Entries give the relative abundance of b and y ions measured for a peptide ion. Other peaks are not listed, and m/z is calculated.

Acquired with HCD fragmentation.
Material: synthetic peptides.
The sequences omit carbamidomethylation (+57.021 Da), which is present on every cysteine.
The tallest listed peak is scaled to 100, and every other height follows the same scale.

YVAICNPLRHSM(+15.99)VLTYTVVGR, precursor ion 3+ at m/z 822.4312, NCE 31
175.119 17 y1+
232.140 5 y2+
263.139 100 b2+
331.209 4 y3+
334.176 78 b3+
430.277 7 y4+
447.260 4 b4+
531.325 13 y5+
544.289 2 b9++
607.291 2 b5+
612.819 7 b10++
656.335 11 b11++
689.861 4 y12++
694.388 23 y6+
721.334 7 b6+
729.853 16 b12++
767.912 3 y13++
779.387 8 b13++
795.436 43 y7+
824.454 5 y14++
835.929 5 b14++
872.980 37 y15++
908.520 27 y8+
930.001 27 y16++
1007.588 14 y9+
1010.017 62 y17++
1066.559 24 y18++
1087.572 5 b9+
1102.077 58 y19++
1151.612 5 y20++
1154.624 3 y10+
1224.631 4 b10+
1241.656 2 y11+
1378.715 2 y12+

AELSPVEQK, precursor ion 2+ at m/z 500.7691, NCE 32
147.113 5 y1+
201.087 88 b2+
275.171 19 y2+
300.671 35 y5++
314.171 10 b3+
344.187 9 y6++
401.203 6 b4+
404.214 17 y3+
503.282 7 y4+
600.335 100 y5+
687.367 70 y6+
800.451 60 y7+
929.494 2 y8+

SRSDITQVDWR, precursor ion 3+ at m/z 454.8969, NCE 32
175.119 11 y1+
223.603 2 b4++
244.140 2 b2+
288.150 1 y4++
330.669 9 b6++
331.172 3 b3+
361.198 100 y2+
446.199 86 b4+
476.225 27 y3+
559.283 39 b5+
560.275 8 y9++
575.294 23 y4+
660.331 8 b6+
703.352 16 y5+
788.390 10 b7+
804.400 3 y6+

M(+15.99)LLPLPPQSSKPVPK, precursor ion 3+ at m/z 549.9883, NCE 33
147.113 4 y1+
244.166 17 y2+
261.127 24 b2+
374.211 27 b3+
440.287 3 y4+
471.264 1 b4+
484.282 8 y9++
532.809 100 y10++
584.348 2 b5+
589.351 2 y11++
637.877 6 y12++
694.419 4 y13++
742.446 4 y7+
870.504 2 y8+
967.557 9 y9+
1064.610 11 y10+

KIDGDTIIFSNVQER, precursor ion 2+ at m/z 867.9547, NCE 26
175.119 16 y1+
242.186 19 b2+
304.162 9 y2+
357.213 47 b3+
432.220 10 y3+
529.262 35 b5+
531.289 8 y4+
630.309 13 b6+
645.331 13 y5+
732.363 46 y6+
743.393 36 b7+
803.907 20 y14++
856.477 38 b8+
879.432 100 y7+
992.516 98 y8+
1003.546 21 b9+
1090.578 14 b10+
1105.600 32 y9+
1206.648 53 y10+
1321.675 7 y11+
1378.696 58 y12+
1493.723 88 y13+
1606.807 21 y14+